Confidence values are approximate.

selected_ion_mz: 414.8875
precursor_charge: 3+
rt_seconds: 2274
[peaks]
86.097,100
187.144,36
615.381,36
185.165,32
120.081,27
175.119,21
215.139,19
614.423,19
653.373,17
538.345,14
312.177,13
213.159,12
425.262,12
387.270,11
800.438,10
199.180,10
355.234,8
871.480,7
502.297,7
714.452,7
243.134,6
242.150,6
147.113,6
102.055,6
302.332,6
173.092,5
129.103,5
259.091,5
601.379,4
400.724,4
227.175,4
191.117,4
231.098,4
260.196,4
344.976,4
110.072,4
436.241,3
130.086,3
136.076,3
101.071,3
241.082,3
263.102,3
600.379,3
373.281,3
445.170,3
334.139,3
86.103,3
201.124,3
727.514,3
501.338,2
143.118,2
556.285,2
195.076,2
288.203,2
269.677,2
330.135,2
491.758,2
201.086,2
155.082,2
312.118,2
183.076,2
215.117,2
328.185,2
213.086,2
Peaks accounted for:
ion	m/z
imm L/I	86.10
imm E	102.06
imm H	110.07
imm F	120.08
EA-CO internal	173.09
y(1)+	175.12
EA-H2O internal	183.08
LL-CO internal	199.18
EA internal	201.09
a(2)+	215.14
LL internal	227.18
EE-CO internal	231.10
EE-H2O internal	241.08
b(2)+	243.13
EE internal	259.09
FD internal	263.10
y(4)++	269.68
y(2)+	312.18
AFD internal	334.14
y(6)++	400.72
y(3)+	425.26
y(7)++	436.24
y(8)-H2O++	491.76
y(4)+	538.35
y(9)-H2O++	556.29
y(5)+	653.37
y(6)+	800.44
y(7)+	871.48
Top candidate: IEEAFDLLHR, 0.99
Chemical formula: C56H87N15O17
Precursor mass error: +0.2 ppm
Intensity explained: 55%
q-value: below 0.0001
Order taken from the database: I1-E2

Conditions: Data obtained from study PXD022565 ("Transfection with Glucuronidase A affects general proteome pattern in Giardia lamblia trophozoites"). The origin of the sample is Giardia duodenalis assemblage B. Conditions of this sample: strain: WBC6; material: trophozoites; genotype: wild type (untransfected); medium: modified TYI-S-33. Digestion of the proteins employed trypsin. Data were collected with HCD fragmentation on Q Exactive HF.